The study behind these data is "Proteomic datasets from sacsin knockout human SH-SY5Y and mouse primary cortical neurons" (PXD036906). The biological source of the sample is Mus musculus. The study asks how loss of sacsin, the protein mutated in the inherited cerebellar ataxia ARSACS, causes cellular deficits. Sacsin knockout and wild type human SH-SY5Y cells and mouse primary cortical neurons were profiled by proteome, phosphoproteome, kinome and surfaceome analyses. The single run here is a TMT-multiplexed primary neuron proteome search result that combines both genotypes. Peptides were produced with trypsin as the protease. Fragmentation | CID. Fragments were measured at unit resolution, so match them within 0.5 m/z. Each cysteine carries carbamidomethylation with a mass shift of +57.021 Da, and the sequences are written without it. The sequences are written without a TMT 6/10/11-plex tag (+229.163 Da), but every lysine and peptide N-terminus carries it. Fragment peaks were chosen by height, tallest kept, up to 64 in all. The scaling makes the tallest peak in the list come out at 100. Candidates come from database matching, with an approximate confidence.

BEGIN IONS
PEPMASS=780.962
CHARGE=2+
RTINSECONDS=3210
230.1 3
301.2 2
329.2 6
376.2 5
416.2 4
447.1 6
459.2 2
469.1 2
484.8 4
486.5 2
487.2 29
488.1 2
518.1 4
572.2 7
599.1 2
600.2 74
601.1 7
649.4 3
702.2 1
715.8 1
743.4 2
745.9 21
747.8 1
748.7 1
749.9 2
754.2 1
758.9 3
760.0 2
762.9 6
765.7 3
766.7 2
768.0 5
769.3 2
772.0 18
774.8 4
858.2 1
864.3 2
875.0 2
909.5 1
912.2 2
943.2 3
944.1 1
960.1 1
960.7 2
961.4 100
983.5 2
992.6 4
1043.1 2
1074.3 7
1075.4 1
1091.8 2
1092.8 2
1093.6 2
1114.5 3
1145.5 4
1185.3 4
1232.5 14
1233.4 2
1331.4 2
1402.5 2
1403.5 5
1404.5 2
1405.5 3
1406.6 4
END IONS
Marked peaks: 376.2: y1, 447.1: y2, 518.1: y3, 649.4: y4, 961.4: y7, 1145.5: y9, 1232.5: y10, 329.2: b1, 416.2: b2, 487.2: b3, 600.2: b4, 1114.5: b9, 301.2: a1, 572.2: a4, 772.0: p-18^2+, 488.1: b3 iso1, 601.1: b4 iso1, 1233.4: y10 iso1
First choice: VSAIPTNMAAK [0.99]
Mods: only the fixed ones; Molecular formula: C63[13C]8H123N15[15N]2O19S; Calculated mass: 1559.9111 Da; Intensity explained: 69%; Backbone bonds with an ion: 8 of 10; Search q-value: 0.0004; Protein's organism: Mus musculus; Precursor neutral mass: 1559.909 Da; Order taken from the database: P5-N7